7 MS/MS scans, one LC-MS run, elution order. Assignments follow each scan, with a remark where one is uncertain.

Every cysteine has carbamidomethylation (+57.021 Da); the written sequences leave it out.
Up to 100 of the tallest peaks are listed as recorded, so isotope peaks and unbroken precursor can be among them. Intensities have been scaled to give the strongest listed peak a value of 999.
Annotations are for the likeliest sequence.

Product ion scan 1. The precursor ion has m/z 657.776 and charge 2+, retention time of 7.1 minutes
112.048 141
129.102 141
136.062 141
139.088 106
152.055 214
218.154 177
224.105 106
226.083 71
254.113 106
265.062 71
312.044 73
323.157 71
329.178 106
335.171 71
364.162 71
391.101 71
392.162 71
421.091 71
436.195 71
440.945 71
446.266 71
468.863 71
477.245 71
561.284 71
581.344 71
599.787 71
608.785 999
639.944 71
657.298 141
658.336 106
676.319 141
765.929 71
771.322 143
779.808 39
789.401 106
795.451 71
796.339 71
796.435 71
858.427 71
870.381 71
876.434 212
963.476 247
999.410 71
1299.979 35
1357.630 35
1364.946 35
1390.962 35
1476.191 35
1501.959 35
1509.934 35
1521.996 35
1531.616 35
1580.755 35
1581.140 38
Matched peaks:
218.154  y2
446.266  y4
561.284  y5
676.319  y6
789.401  y7
876.434  y8
963.476  y9
265.062  b2
129.102  y1-H2O
329.178  y3-H2O
858.427  y8-H2O
254.113  b3-H3PO4
771.322  b8-H3PO4
870.381  b9-H3PO4
999.410  b10-H3PO4
608.785  p-H3PO4^2+
Candidate sequences:
#1 S(+79.97)PSSSLDDVEAK (95%)
Molecular formula: C50H84N13O26P
Monoisotopic mass: 1313.5388 Da
Explained intensity: 51%
Measured neutral mass: 1313.537 Da

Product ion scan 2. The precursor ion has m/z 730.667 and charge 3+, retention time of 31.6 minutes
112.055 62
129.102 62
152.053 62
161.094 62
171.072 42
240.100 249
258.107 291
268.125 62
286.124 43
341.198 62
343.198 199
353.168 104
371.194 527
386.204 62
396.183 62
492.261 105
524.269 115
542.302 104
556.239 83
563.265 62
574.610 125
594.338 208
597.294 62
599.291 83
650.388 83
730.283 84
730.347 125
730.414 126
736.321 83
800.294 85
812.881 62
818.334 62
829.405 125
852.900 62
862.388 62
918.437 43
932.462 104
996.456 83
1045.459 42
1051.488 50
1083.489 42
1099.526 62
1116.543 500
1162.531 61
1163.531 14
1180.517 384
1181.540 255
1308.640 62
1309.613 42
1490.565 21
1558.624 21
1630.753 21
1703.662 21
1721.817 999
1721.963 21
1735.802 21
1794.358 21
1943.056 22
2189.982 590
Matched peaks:
996.456  y8
1083.489  y9
1180.517  y10
1308.640  y11
812.881  y14^2+
1721.817  y15
492.261  y4-CH4SO
1116.543  y10-CH4SO
1162.531  y10-H2O
852.900  y15-NH3^2+
258.107  b3-H3PO4
371.194  b4-H3PO4
2189.982  p
1163.531  y10-H2O iso1
Candidate sequences:
#1 TS(+79.97)SIPSTQKPSPVEDSFM(+15.99)R (45%)
#2 TSS(+79.97)IPSTQKPSPVEDSFM(+15.99)R (30%)
#3 T(+79.97)SSIPSTQKPSPVEDSFM(+15.99)R (15%)
Positional isomers that this scan does not fully resolve.
Measured neutral mass: 2188.979 Da

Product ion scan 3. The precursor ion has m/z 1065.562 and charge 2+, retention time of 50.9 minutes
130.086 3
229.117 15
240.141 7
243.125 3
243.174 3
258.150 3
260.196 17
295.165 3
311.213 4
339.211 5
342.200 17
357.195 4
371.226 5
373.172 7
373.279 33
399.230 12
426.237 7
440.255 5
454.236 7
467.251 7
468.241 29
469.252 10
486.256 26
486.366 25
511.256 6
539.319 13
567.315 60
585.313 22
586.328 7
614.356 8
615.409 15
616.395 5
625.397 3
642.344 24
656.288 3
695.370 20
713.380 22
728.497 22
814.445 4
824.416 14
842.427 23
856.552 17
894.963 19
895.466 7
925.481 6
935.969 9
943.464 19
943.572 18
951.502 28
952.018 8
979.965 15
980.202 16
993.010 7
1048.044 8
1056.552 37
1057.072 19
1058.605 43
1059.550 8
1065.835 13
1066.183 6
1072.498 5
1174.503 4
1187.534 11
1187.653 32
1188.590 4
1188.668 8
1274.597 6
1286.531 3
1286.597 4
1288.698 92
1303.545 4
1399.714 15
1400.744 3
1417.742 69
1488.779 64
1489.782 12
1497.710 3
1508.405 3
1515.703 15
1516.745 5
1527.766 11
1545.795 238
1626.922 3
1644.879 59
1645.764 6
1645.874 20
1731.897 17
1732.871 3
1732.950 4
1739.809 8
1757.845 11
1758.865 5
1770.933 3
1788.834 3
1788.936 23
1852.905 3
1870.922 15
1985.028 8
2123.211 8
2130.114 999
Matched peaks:
260.196  y2
373.279  y3
486.366  y4
615.409  y5
728.497  y6
856.552  y7
943.572  y8
1058.605  y9
1187.653  y10
1288.698  y11
1417.742  y12
1488.779  y13
1545.795  y14
1644.879  y15
1731.897  y16
1788.936  y17
894.963  y17^2+
951.502  y18^2+
229.117  b2
342.200  b3
399.230  b4
486.256  b5
585.313  b6
642.344  b7
713.380  b8
842.427  b9
943.464  b10
1072.498  b11
1187.534  b12
1274.597  b13
1515.703  b15
1757.845  b17
1870.922  b18
130.086  y1-NH3
243.174  y2-NH3
1399.714  y12-H2O
1527.766  y14-H2O
1770.933  y17-H2O
468.241  b5-H2O
567.315  b6-H2O
695.370  b8-H2O
824.416  b9-H2O
1497.710  b15-H2O
1739.809  b17-H2O
1852.905  b18-H2O
371.226  a4
1056.552  p-H2O^2+
2130.114  p
895.466  y17^2+ iso1
1489.782  y13 iso1
1645.874  y15 iso1
Candidate sequences:
#1 DILGSVGAETEDSQIELLLK (99%)
Molecular formula: C92H156N22O35
Monoisotopic mass: 2129.1103 Da
Explained intensity: 88%
Measured neutral mass: 2129.109 Da

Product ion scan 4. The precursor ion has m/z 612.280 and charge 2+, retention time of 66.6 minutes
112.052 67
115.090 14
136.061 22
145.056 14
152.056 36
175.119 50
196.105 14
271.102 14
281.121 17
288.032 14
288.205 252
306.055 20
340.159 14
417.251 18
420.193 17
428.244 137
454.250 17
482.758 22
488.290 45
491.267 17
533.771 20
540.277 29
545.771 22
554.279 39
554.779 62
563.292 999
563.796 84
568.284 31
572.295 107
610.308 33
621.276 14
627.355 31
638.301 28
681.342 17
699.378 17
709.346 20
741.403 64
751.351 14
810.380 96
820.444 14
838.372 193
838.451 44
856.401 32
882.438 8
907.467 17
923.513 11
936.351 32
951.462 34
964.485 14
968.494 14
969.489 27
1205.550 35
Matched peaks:
175.119  y1
288.205  y2
417.251  y3
488.290  y4
428.244  y7^2+
936.351  b9
627.355  y5-NH3
741.403  y6-NH3
838.451  y7-NH3
491.267  y9-H3PO4^2+
271.102  b4-H3PO4
638.301  b7-H3PO4
709.346  b8-H3PO4
838.372  b9-H3PO4
951.462  b10-H3PO4
563.292  p-H3PO4^2+
568.284  internal PNRAE
563.796  p-H3PO4^2+ iso1
Candidate sequences:
#1 SGGS(+79.97)PNRAELR (99%)
Molecular formula: C45H79N18O20P
Monoisotopic mass: 1222.5456 Da
Explained intensity: 69%
Measured neutral mass: 1222.545 Da

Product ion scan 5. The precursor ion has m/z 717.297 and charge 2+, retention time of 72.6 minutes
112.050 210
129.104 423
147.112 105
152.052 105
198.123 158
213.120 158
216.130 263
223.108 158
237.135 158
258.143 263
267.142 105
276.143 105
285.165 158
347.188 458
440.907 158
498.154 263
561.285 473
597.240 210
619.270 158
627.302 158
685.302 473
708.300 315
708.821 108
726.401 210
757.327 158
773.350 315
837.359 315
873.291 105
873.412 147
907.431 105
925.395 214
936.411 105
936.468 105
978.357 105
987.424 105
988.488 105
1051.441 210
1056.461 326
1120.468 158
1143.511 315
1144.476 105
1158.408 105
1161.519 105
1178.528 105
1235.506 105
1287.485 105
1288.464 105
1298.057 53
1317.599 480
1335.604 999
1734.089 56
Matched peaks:
147.112  y1
347.188  y3
561.285  y5
837.359  y7
936.411  y8
1051.441  y9
216.130  b2
498.154  b4
873.291  b7
1158.408  b10
1287.485  b11
258.143  y2-H2O
1120.468  y10-H3PO4
1288.464  y11-NH3
198.123  b2-H2O
708.300  p-H2O^2+
Candidate sequences:
#1 KSS(+79.97)DVEM(+15.99)VDAEK (90%)
#2 KS(+79.97)SDVEM(+15.99)VDAEK (5%)
Positional isomers that this scan does not fully resolve.
Molecular formula: C54H93N14O27PS
Monoisotopic mass: 1432.5793 Da
Explained intensity: 33%
Measured neutral mass: 1432.579 Da

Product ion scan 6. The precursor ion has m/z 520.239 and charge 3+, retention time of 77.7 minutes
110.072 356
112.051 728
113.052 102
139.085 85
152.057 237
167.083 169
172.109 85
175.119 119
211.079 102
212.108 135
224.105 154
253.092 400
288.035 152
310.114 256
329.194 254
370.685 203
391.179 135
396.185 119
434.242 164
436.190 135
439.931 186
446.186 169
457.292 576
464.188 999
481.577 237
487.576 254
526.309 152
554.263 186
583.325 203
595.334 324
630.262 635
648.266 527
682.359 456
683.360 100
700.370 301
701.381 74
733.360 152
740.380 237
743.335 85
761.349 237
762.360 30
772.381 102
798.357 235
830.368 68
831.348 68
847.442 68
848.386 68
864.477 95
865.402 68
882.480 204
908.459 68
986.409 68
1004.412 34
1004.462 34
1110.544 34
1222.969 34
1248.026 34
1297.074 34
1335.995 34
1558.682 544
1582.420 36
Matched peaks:
457.292  y4
798.357  y7
253.092  b2
310.114  b3
464.188  b5
648.266  b7
761.349  b8
848.386  b9
172.109  y3-NH3^2+
526.309  y5-H3PO4
700.370  y7-H3PO4
446.186  b5-H2O
630.262  b7-H2O
743.335  b8-H2O
830.368  b9-H2O
1004.462  b11-H3PO4
436.190  a5
733.360  a8
487.576  p-H3PO4^3+
110.072  imm. H
Candidate sequences:
#1 HDGPGPSLSSS(+79.97)PGRK (98%)
Molecular formula: C61H100N21O25P
Monoisotopic mass: 1557.6937 Da
Explained intensity: 47%
Measured neutral mass: 1557.695 Da

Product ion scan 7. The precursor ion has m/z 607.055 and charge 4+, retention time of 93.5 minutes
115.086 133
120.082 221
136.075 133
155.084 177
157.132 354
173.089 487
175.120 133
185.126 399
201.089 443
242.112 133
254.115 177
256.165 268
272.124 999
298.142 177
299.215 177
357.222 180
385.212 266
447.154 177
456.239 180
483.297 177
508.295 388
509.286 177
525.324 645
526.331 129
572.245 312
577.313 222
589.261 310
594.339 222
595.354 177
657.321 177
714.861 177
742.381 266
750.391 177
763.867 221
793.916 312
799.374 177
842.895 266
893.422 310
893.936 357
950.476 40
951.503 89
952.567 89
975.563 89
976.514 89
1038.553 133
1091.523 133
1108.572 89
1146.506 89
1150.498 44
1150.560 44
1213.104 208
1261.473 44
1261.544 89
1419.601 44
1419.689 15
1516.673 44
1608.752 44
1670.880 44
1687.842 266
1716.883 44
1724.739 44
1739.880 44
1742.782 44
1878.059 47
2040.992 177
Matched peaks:
175.120  y1
525.324  y4
763.867  y13^2+
799.374  y14^2+
842.895  y15^2+
893.422  y16^2+
657.321  y18^3+
2040.992  y19
742.381  y21^3+
201.089  b2
272.124  b3
385.212  b4
456.239  b5
508.295  y4-NH3
594.339  y5-H2O
714.861  y13-H3PO4^2+
750.391  y14-H3PO4^2+
793.916  y15-H3PO4^2+
1687.842  y16-H3PO4
254.115  b3-H2O
950.476  b20-H3PO4^2+
1213.104  p^2+
256.165  internal ALA
120.082  imm. F
526.331  y4 iso1
Candidate sequences:
#1 AEALAALTSAFNSS(+79.97)PSSKSPPRR (35%)
#2 AEALAALTSAFNSSPSSKS(+79.97)PPRR (35%)
#3 AEALAALTSAFNS(+79.97)SPSSKSPPRR (20%)
Positional isomers that this scan does not fully resolve.
Measured neutral mass: 2424.191 Da

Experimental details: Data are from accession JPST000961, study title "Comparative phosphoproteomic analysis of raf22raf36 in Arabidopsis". This sample is of Arabidopsis thaliana origin. Digestion enzyme: trypsin. MS/MS acquired on TripleTOF 5600.